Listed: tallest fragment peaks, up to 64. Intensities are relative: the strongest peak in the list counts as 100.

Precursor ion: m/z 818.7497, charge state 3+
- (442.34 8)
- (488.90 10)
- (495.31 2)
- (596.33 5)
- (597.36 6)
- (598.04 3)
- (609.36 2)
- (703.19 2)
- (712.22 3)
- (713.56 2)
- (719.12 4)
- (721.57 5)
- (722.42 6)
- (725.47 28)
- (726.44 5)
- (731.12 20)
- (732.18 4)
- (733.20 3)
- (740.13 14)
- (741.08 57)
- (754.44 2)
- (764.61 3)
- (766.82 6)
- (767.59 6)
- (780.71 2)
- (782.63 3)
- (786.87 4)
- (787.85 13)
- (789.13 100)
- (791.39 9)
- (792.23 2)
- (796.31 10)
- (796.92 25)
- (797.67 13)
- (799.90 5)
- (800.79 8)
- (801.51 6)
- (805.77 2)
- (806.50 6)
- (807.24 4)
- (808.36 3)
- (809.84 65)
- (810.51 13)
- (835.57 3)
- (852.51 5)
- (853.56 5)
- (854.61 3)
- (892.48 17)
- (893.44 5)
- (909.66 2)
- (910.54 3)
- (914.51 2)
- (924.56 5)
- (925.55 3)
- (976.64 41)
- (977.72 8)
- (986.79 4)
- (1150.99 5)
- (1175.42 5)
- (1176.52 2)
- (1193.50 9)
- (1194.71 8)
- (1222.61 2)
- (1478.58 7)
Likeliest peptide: no reliable match
Neutral mass: 2453.227 Da

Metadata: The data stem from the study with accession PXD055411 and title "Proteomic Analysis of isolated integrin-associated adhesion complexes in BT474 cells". The sample derives from Homo sapiens. Experimental condition: strain: BT474; material: isolated integrin-associated adhesion complexes. The mass spectrometer was LTQ FT. Expect fragment mass errors of up to 0.5 m/z.